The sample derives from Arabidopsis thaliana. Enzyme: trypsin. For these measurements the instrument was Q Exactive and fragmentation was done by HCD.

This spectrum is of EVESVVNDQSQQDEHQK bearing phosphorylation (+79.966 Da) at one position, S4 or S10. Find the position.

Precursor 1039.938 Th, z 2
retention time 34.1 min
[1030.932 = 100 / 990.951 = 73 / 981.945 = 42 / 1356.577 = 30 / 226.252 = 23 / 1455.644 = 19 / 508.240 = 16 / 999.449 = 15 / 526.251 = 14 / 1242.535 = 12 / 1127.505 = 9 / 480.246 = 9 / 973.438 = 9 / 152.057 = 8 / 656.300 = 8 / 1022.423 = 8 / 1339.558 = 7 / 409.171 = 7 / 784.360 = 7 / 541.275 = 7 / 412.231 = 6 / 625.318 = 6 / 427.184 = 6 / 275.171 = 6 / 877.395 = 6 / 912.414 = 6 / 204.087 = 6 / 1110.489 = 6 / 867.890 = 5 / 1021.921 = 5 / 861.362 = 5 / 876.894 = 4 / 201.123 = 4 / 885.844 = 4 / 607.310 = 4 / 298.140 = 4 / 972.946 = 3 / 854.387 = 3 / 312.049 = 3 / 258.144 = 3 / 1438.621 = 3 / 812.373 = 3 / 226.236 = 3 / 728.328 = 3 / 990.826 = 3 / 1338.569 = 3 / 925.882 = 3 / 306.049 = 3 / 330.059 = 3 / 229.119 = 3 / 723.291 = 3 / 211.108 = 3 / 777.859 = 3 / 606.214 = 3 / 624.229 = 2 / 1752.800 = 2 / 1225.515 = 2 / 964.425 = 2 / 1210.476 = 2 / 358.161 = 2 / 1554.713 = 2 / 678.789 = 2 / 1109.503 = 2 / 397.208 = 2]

Placement on S4 fits y8 at 999.449, y11 at 1356.577 and y12 at 1455.644; placement on S10 does not. The modification is located at S4, i.e. EVES[+79.9663]VVNDQSQQDEHQK.

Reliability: 99%
Peak labels: 201.123: a2, 211.108: b2-H2O, 229.119: b2, 258.144: y2-NH3, 275.171: y2, 358.161: b3, 412.231: y3, 427.184: b4-H3PO4, 526.251: b5-H3PO4, 541.275: y4, 606.214: b5-H2O, 624.229: b5, 625.318: b6-H3PO4, 656.300: y5, 678.789: y11^2, 723.291: b6, 728.328: y12^2, 777.859: y13^2, 784.360: y6, 812.373: y14-H3PO4^2, 854.387: b8-H3PO4, 861.362: y14^2, 876.894: y15-H3PO4^2, 877.395: y15-H3PO4^2+i, 912.414: y7, 925.882: y15^2, 990.951: p-H3PO4^2, 999.449: y8, 1030.932: p-H2O^2, 1109.503: y9-H2O, 1110.489: y9-NH3, 1127.505: y9, 1225.515: y10-NH3, 1242.535: y10, 1338.569: y11-H2O, 1339.558: y11-NH3, 1356.577: y11, 1438.621: y12-NH3, 1455.644: y12, 1554.713: y13